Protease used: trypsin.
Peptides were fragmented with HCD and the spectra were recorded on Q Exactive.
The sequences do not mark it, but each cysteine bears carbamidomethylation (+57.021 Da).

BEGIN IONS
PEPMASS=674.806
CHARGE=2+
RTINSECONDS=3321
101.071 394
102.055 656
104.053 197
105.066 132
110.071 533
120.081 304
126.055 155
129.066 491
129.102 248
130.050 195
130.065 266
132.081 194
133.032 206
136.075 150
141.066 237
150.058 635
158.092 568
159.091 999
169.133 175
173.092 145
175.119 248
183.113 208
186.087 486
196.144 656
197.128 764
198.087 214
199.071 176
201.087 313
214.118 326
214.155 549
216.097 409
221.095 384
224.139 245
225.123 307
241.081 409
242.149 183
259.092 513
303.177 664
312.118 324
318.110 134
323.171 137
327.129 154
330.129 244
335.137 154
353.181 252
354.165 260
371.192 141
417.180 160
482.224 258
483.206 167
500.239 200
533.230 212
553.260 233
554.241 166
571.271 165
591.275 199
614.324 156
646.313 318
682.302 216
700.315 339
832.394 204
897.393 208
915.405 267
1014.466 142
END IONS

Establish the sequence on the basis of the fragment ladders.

With a charge of 2+, the precursor at m/z 674.806 amounts to 1347.597 Da as a neutral molecule.

From a start of water plus a proton (19.018), the y ions read from the C-terminal end:
y1 150.058: +131.040 = M
y2 221.095: +71.037 = A
y3 335.137: +114.042 = N
Final y -> MH+: 1013.47 = residues left unassigned

Series: b; read from: N-terminus; start: a proton (1.007):
b2 242.149: +241.142 = possibly L/I + Q (order not shown)
b3 371.192: +129.043 = E
b4 500.239: +129.047 = E
b5 571.271: +71.032 = A
b6 700.315: +129.044 = E
b8 915.405: +215.090 = possibly N + T, or Q + S (order not shown)
b9 1014.466: +99.061 = V
Gap between the last b ion and the whole peptide (MH+, less water): 316.13 = possibly C(+57.02) + R (order not shown)

Partial sequence: <gap 241.142>EEAE<gap 215.090>VNAM.

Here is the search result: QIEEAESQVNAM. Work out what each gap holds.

241.142 = QI (calculated 241.143)
215.090 = SQ (calculated 215.091)
Peptide mass: 1347.598 Da (calculated).

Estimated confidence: very high, 99%
Fragment assignments: 102.06: immonium E, 150.06: y1, 214.16: a2, 101.07: a1, 221.10: y2, 700.32: b6, 312.12: int. EEA-H2O, 225.12: b2-NH3, 915.41: b8, 354.17: b3-NH3, 482.22: b4-H2O, 353.18: b3-H2O, 224.14: b2-H2O, 330.13: int. EEA, 553.26: b5-H2O, 682.30: b6-H2O, 897.39: b8-H2O, 500.24: b4, 104.05: immonium M, 242.15: b2, 483.21: b4-NH3, 554.24: b5-NH3, 571.27: b5, 417.18: y4-NH3, 335.14: y3, 1014.47: b9, 371.19: b3, 318.11: y3-NH3